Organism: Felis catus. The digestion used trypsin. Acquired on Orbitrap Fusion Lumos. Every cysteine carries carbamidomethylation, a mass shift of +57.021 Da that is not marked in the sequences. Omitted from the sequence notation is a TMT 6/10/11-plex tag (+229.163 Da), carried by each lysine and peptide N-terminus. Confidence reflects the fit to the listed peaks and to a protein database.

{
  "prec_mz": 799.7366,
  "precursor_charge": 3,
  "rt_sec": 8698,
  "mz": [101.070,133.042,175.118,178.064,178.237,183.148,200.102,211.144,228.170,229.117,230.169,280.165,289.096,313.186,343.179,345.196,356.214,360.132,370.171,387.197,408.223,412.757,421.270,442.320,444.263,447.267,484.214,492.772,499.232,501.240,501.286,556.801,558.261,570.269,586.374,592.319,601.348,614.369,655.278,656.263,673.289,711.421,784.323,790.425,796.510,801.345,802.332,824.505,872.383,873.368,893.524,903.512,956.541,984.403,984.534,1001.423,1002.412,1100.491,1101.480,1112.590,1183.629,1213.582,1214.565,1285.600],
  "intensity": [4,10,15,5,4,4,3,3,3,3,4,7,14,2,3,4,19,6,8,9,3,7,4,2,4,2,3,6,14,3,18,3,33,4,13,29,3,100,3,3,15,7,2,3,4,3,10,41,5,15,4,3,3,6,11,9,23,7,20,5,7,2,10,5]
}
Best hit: DVGLPLCQALVEAEN(deam)GNPDR
Conf.: high
Modifications: deamidation on N15; Calculated monoisotopic mass: 2396.1845 Da; Error: +1.5 ppm; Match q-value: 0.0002; From protein: Tetratricopeptide repeat protein 38 (TTC38, A0ABI8A2Z4); Protein positions: 348-367; Organism: Felis catus; Stretches of unproven order: P18-D19
Fragment ions: 101.070 (imm Q), 133.042 (imm C(cam)), 175.118 (y(1)), 183.148 (internal-LP-CO), 200.102 (internal-QA), 211.144 (internal-LP), 229.117 (internal-VE), 230.169 (whole tag), 289.096 (internal-CQ), 313.186 (internal-QAL), 345.196 (b(1)), 360.132 (internal-CQA), 370.171 (y(3)-NH3), 387.197 (y(3)), 444.263 (b(2)), 484.214 (y(4)-NH3), 499.232 (internal-PLCQ), 501.240 (y(4)), 501.286 (b(3)), 558.261 (y(5)), 570.269 (internal-PLCQA), 586.374 (a(4)), 614.369 (b(4)), 655.278 (y(6)-H2O), 656.263 (y(6)-NH3), 673.289 (y(6)), 711.421 (b(5)), 784.323 (y(7)-H2O), 796.510 (a(6)), 802.332 (y(7)), 824.505 (b(6)), 873.368 (y(8)), 956.541 (a(7)), 984.403 (y(9)-H2O), 984.534 (b(7)), 1002.412 (y(9)), 1101.480 (y(10)), 1112.590 (b(8)), 1183.629 (b(9)), 1214.565 (y(11)), 1285.600 (y(12))